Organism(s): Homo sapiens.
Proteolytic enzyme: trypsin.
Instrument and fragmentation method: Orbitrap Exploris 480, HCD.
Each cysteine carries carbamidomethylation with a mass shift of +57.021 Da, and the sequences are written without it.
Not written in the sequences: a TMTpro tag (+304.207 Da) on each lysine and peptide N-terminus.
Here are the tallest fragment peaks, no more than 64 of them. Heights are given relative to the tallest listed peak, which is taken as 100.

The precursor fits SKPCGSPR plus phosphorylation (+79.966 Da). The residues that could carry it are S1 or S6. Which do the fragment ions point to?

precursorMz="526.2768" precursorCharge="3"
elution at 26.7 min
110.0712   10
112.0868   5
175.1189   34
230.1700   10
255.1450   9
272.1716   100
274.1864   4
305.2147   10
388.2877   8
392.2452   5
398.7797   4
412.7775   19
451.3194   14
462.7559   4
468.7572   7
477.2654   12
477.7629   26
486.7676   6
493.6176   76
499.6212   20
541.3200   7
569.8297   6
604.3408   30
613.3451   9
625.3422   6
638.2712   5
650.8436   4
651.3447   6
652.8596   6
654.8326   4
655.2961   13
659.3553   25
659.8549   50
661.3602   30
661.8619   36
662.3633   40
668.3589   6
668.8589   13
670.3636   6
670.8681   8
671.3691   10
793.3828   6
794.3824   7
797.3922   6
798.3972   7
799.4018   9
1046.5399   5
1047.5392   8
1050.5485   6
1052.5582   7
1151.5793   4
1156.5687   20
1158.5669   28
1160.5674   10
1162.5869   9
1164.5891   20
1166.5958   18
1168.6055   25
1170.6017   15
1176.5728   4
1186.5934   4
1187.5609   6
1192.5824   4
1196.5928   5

When tested against b2^2+ at 412.7775, b4^2+ at 541.3200 and b5^2+ at 569.8297, the placement at S6 holds and the placement at S1 does not. The modification is on S6: SKPCGS[+79.9663]PR.

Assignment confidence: almost certain
Interpreted peaks:
112.09 immonium R-NH3
175.12 y1
255.15 y2-NH3
272.17 y2
305.21 whole tag
392.25 b1
412.78 b2^2+
493.62 prec-H3PO4^3+
541.32 b4^2+
569.83 b5^2+
604.34 b6-H3PO4^2+
655.30 y6-H3PO4